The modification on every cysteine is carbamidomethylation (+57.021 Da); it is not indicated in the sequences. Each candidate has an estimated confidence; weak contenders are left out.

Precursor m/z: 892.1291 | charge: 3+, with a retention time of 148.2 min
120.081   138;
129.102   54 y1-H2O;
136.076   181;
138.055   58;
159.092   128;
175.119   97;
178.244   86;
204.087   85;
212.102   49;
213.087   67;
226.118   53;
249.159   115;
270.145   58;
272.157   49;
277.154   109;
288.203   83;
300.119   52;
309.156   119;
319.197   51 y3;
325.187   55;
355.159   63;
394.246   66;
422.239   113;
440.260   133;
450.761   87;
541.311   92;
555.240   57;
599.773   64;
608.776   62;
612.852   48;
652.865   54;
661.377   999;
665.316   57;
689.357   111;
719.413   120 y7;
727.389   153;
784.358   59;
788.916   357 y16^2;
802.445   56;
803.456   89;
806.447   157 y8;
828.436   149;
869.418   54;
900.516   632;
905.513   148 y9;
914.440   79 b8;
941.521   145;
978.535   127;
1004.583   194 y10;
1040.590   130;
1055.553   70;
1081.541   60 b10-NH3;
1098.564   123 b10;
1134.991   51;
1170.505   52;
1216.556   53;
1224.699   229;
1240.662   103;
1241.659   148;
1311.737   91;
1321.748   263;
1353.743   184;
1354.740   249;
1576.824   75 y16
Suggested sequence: TGPMK[+43.0058]EINLAPDSSSVVVSGLMVATK
Estimated confidence: long shot, 35%

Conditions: The sample was prepared from Homo sapiens. Recorded for this sample: material: intervertebral disc; extract: 4M guanidine hydrochloride extract, tryptic peptides; fraction: high pH reversed-phase fraction 2. Digestion: trypsin. Acquisition: HCD on Orbitrap Fusion Lumos.